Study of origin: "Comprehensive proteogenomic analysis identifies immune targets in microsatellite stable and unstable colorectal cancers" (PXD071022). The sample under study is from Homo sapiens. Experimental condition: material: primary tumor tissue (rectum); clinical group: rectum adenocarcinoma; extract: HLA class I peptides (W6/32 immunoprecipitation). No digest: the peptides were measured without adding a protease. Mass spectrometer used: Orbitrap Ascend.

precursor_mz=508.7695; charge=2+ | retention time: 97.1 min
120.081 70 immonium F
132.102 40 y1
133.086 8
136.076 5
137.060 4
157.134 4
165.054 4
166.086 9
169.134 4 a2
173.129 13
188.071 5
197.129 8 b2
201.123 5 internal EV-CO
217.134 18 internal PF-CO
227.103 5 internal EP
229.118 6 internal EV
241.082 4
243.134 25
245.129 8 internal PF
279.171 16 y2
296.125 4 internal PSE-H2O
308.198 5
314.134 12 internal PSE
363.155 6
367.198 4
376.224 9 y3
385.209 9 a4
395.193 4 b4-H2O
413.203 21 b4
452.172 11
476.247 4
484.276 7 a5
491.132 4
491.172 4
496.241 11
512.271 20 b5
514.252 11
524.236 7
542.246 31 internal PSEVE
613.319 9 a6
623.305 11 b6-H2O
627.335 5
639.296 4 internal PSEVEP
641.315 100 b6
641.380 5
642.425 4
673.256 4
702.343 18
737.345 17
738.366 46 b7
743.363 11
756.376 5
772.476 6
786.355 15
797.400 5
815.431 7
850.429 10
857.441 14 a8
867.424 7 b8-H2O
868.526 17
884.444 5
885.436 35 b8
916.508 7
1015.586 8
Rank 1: VPSEVEPFL, 0.98
Modified residues: none; Chemical formula: C48H73N9O15; Monoisotopic mass: 1015.5226 Da; Matched intensity: 64%; Bond coverage: 6 of 8; Order not shown by the fragments: V1-P2, S3-E4